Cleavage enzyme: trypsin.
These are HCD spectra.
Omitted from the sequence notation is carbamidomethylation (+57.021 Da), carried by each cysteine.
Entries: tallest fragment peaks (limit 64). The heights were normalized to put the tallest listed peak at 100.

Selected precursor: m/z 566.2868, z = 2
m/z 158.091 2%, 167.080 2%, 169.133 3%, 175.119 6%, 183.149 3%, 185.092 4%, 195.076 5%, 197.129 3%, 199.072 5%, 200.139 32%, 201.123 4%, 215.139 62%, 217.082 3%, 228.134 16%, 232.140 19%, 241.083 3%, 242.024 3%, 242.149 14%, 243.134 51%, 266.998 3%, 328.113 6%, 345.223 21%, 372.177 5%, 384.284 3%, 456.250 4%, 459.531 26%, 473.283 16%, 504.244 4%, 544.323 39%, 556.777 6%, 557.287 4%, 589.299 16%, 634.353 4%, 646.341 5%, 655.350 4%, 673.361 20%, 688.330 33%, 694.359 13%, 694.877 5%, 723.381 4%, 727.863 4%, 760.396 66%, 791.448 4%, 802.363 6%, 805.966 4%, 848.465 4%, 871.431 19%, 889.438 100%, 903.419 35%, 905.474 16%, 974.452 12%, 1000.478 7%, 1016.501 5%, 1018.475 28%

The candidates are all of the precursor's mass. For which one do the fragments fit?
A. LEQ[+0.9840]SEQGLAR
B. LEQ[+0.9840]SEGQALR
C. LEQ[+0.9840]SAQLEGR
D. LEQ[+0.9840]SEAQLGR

Candidate D, LEQ[+0.9840]SEAQLGR. Matched ions (b and y): 8 for A, 8 for B, 8 for C and 11 for D.

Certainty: very strong, 99%
Ion assignments:
- 175.119: y1
- 232.140: y2
- 345.223: y3
- 473.283: y4
- 544.323: y5
- 673.361: y6
- 760.396: y7
- 889.438: y8
- 1018.475: y9
- 243.134: b2
- 372.177: b3
- 158.091: y1-NH3
- 456.250: y4-NH3
- 655.350: y6-H2O
- 871.431: y8-H2O
- 1000.478: y9-H2O
- 215.139: a2
- 557.287: prec-H2O^2
- 199.072: internal Q[+0.9840]S-H2O
- 217.082: internal Q[+0.9840]S
- 242.149: internal QL